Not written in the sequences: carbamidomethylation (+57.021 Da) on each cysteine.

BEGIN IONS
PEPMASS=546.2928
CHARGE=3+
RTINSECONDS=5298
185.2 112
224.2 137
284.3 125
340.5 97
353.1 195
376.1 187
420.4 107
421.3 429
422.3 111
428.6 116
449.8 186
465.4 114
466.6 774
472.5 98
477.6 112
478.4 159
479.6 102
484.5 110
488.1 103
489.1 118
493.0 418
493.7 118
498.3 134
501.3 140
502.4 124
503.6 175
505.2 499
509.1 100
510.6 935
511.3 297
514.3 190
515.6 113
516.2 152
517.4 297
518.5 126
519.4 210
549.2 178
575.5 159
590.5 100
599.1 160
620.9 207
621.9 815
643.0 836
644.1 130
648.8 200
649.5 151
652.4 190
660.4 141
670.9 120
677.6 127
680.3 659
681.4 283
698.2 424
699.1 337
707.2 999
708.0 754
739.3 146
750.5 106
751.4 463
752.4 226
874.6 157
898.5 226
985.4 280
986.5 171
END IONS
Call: SK(+8)ESLVSFAMQHVR(+10)
ID confidence: 0.99
Mods: a heavy SILAC label on K2 and a heavy SILAC label on R14
Molecular formula: C58[13C]12H115N15[15N]6O21S
Theoretical neutral mass: 1635.8522 Da
Error: +2.7 ppm
Matched intensity: 40%
Bond coverage: 10 of 13
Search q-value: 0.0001
Protein match: DnaJ homolog subfamily C member 10 (DNAJC10, Q8IXB1)
Taxon: Homo sapiens
Neutral mass: 1635.857 Da
Order not fixed by the main ion series: S1-K2, S4-V6
Labelled peaks:
mz,ion
185.2,y1
224.2,b2
284.3,y2
353.1,b3
421.3,y3
422.3,y3 13C
449.8,y7++
493.0,y8++
549.2,y4
643.0,y11++
652.4,b6
677.6,b12++
680.3,y5
681.4,y5 13C
707.2,y12++
739.3,b7
751.4,y6
752.4,y6 13C
898.5,y7
985.4,y8
986.5,y8 13C

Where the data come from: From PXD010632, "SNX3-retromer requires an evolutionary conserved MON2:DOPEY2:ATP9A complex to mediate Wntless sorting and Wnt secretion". Taxonomy: Homo sapiens. The sample: strain: RPE-1; material: cell lysate; extract: GFP nanotrap immunoprecipitation; silac channels: GFP (light), GFP-SNX3 (medium), GFP-SNX12 (heavy). Digestion of the proteins employed trypsin. The fragmentation method was CID, and the measurements were made on LTQ Orbitrap Velos. Fragment masses are of low resolution, good to about 0.5 m/z.